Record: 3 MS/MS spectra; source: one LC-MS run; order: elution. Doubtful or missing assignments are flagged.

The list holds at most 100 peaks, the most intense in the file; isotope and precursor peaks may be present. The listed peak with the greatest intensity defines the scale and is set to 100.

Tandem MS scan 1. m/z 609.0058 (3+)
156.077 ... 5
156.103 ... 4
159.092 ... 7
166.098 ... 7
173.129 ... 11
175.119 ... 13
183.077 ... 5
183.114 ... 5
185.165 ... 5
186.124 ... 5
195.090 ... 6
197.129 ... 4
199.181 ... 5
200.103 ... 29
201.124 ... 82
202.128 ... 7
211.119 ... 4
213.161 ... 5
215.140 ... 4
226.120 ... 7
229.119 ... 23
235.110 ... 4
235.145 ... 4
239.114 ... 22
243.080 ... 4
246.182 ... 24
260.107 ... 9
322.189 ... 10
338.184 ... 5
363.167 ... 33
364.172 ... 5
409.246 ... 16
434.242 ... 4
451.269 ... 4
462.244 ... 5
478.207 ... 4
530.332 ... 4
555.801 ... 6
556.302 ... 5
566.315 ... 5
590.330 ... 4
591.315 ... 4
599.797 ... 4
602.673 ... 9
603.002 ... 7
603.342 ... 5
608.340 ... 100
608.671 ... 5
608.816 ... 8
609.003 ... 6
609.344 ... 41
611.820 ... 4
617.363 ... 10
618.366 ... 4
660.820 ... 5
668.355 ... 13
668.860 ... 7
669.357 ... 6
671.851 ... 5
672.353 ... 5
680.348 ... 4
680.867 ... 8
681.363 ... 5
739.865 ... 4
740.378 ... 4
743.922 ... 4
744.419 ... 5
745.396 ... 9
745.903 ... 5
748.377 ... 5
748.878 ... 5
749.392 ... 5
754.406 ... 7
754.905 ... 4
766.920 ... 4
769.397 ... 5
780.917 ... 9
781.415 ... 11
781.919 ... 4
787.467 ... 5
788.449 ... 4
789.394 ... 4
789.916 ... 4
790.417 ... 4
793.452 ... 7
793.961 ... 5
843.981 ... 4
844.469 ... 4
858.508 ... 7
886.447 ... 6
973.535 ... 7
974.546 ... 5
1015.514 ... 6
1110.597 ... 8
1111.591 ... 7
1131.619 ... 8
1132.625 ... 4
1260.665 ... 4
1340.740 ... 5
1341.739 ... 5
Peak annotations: y2 +VK 246.182 | y10 1131.619 | y10++ 566.315 | y11 +E 1260.665 | y13++ +LI 743.922 | y14++ +V 793.452 | y15++ +T 843.981 | b2 +HT 239.114 | b3 +V 338.184 | b4 +L 451.269 | b12++ 680.867 | b13++ +F 754.406 | b14++ +A 789.916 | b12-H2O++ 671.851 | b12-NH3++ 672.353 | b13-H2O++ 745.396 | b14-H2O++ 780.917 | b14-NH3++ 781.415 | a2 211.119 | precursor-H2O+++ 602.673 | precursor+++ 608.671 | precursor-H2O+++ M+1 603.002 | precursor-H2O+++ M+2 603.342 | precursor+++ M+1 609.003 | b12++ M+1 681.363 | y13++ M+1 744.419 | b13-H2O++ M+1 745.903 | b13++ M+1 754.905 | b14-NH3++ M+1 781.919 | b14++ M+1 790.417 | y14++ M+1 793.961 | y10 M+1 1132.625
Proposed sequence: HTVLIEPVREGEFAVK picked at isotope +1
Certainty: 99%
Mods: none
Theoretical neutral mass: 1822.9941 Da

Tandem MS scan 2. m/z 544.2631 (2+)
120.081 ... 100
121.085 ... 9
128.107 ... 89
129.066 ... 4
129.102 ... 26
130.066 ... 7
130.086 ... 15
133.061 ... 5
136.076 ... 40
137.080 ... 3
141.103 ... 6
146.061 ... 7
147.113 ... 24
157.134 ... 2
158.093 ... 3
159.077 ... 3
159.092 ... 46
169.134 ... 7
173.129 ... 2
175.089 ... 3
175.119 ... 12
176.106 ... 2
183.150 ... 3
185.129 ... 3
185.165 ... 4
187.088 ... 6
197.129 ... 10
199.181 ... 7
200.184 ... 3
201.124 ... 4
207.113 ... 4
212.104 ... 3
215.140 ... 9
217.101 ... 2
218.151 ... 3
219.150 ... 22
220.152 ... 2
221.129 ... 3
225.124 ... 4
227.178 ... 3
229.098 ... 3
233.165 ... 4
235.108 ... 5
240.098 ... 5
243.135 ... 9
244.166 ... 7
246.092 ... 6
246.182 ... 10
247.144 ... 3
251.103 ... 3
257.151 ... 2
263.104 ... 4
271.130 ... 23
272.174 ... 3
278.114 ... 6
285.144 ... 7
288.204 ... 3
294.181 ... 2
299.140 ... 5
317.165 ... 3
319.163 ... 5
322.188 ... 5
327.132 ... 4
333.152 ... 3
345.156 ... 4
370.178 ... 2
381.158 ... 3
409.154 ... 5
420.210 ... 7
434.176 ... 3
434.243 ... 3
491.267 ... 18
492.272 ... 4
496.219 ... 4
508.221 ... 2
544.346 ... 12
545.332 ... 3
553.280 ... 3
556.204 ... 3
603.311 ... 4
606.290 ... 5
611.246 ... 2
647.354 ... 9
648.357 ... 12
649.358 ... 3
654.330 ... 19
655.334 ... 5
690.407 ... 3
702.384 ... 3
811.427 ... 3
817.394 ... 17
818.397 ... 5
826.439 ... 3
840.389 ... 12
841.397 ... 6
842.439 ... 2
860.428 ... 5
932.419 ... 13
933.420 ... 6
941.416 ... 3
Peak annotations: y1 +K 147.113 | y3 +GD 319.163 | y4 +T 420.210 | y5 +W 606.290 | y7 +SF 840.389 | b2 +FV 247.144 | y1-H2O 129.102 | y1-NH3 130.086 | a2 219.150 | internal WTG 345.156 | imm(F) 120.081 | imm(W) 159.092 | imm(F) M+1 121.085 | a2 M+1 220.152 | y7 M+1 841.397
Proposed sequence: FVSFWTGDK picked at isotope +1
Certainty: 50%

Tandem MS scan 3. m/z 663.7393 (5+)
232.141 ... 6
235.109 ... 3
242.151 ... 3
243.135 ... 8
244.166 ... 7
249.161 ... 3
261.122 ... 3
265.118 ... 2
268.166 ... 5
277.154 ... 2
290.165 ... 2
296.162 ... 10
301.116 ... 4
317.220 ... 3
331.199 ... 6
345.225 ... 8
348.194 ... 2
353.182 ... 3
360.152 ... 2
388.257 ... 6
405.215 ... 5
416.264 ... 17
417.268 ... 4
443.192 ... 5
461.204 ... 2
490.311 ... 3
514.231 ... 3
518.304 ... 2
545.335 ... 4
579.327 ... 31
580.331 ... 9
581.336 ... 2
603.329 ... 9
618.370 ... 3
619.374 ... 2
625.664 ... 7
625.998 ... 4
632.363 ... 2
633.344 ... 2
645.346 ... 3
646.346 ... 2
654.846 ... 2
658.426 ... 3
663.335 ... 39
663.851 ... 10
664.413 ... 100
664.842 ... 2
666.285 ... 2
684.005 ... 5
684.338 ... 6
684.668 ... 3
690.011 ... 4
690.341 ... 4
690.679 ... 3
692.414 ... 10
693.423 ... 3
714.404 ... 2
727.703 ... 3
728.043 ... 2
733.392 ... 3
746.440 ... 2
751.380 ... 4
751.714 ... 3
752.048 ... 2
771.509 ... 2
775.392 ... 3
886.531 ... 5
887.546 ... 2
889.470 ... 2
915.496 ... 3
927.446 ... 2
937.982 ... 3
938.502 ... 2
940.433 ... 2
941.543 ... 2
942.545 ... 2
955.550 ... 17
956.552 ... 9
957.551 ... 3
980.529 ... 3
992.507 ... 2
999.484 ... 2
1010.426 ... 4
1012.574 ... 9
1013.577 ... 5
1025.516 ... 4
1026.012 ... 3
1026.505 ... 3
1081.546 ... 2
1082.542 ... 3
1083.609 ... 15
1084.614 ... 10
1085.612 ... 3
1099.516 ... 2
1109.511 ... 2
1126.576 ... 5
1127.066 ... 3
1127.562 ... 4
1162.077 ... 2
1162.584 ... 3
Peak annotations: y2 +GR 232.141 | y3 +L 345.225 | y4 +A 416.264 | y5 +Y 579.327 | y5++ 290.165 | y6 +I 692.414 | y9 +N(+0.98)GQ 992.507 | b7 666.285 | b10 +WSA 1010.426 | b11 +V 1109.511 | b18++ 927.446 | b20+++ +LT 690.011 | b21+++ +L 727.703 | b22++ +A 1126.576 | b22+++ 751.380 | b23++ +A 1162.077 | b9-H2O++ 461.204 | b20-H2O++ 1025.516 | b21-NH3++ 1082.542 | internal AVA 242.151 | internal N(+0.98)GQ 301.116 | internal IYA 348.194 | internal QIY 405.215 | y4 M+1 417.268 | y5 M+1 580.331 | y5 M+2 581.336 | b20+++ M+1 690.341 | b20+++ M+2 690.679 | y6 M+1 693.423 | b21+++ M+1 728.043 | b22+++ M+1 751.714 | b22+++ M+2 752.048 | b20-H2O++ M+1 1026.012 | b20-H2O++ M+2 1026.505 | b23++ M+1 1162.584
Proposed sequence: AVGDDHAWSAVALGQHHTLTLAAN(+0.98)GQIYALGR
Certainty: 80%

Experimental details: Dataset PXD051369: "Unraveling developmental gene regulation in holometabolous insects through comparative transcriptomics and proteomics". The specimen is from Bombyx mori. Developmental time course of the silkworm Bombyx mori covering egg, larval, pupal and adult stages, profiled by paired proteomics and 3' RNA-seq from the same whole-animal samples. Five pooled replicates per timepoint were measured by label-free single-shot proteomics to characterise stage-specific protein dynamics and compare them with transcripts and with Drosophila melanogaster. Experimental condition: material: whole animal; time: pupa, day 3 post-pupation; stage: pupa. The enzyme used for digestion was trypsin. Run on Orbitrap Exploris 480, fragmented with HCD.